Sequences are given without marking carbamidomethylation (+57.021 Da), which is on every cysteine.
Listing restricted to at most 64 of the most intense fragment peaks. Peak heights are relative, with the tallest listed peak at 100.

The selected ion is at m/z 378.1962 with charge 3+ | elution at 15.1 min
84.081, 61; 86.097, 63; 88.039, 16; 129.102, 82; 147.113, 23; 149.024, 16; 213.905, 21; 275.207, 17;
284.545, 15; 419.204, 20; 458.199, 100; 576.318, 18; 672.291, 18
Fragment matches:
| m/z | ion |
|---|---|
| 147.11 | y1 |
| 275.21 | y2 |
| 576.32 | y4 |
| 458.20 | b4 |
| 672.29 | b6 |
| 129.10 | y1-H2O |
| 84.08 | immonium K-NH3 |
| 88.04 | immonium D |
Interpretation: GREDVDWKK
Estimated confidence: near certain
Competing matches: none found
PTMs: none; Chemical formula: C49H77N15O16; Precursor error: -0.4 ppm; Intensity explained: 71%; Backbone bonds with an ion: 5 of 8; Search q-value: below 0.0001; Order not shown by the fragments: G1-D4

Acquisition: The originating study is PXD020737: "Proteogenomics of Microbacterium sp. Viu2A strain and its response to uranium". Sample organism: Microbacterium sp. The sample: strain: Viu2A. Proteolytic enzyme: trypsin. Mass spectrometer: Q Exactive HF.